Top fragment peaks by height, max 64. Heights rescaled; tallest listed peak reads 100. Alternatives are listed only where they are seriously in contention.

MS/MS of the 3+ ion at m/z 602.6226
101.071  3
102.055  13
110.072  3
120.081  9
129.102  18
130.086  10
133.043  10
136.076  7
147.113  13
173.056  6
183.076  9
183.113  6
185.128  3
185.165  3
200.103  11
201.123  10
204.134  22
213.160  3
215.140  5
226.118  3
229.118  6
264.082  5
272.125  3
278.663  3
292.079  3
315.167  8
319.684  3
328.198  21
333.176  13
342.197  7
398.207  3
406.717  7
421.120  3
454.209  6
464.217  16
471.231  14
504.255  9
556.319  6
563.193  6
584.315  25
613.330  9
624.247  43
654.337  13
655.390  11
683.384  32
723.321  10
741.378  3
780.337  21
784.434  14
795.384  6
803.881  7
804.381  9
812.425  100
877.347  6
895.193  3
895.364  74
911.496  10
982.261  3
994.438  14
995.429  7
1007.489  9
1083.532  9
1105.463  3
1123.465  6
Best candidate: AQDRIVEVN[+0.9840]GVC[+57.0215]MEGK
Confidence: 99%
From protein: Na(+)/H(+) exchange regulatory cofactor NHE-RF1 (NHERF1, O14745)
Position in protein: 195-210
Species: Homo sapiens
Neutral mass: 1804.846 Da
Residues the ladder does not order: A1-Q2, D3-R4
Fragment ions: 812.425 [b7], 895.364 [y8], 624.247 [y5], 683.384 [b6], 584.315 [b5], 204.134 [y2], 780.337 [y7], 129.102 [y1-H2O], 464.217 [y4], 994.438 [y9], 471.231 [b4], 784.434 [a7], 147.113 [y1], 333.176 [y3], 102.055 [E immonium], 655.390 [a6], 200.103 [b2], 723.321 [y6], 130.086 [y1-NH3], 201.123 [internal VE-CO], 133.043 [C(cam) immonium], 911.496 [b8], 804.381 [y14 2+ isotope], 1083.532 [b10], 183.076 [b2-NH3], 315.167 [y3-H2O], 406.717 [b7 2+], 342.197 [b6 2+], 803.881 [y14 2+], 556.319 [a5], 229.118 [internal VE], 454.209 [b4-NH3], 1123.465 [y10], 173.056 [internal N[+0.9840]G], 877.347 [y8-H2O], 264.082 [internal C[+57.0215]M-CO], 292.079 [internal C[+57.0215]M], 421.120 [internal C[+57.0215]ME], 101.071 [Q immonium], 272.125 [internal VN[+0.9840]G], 398.207 [b7-NH3 2+], 185.165 [internal IV-CO], 1105.463 [y10-H2O], 213.160 [internal IV]

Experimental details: The sample was prepared from Homo sapiens. The sample: method: Q Exactive, LC-MS/MS. The peptides come from proteins digested with trypsin. Ions fragmented via HCD.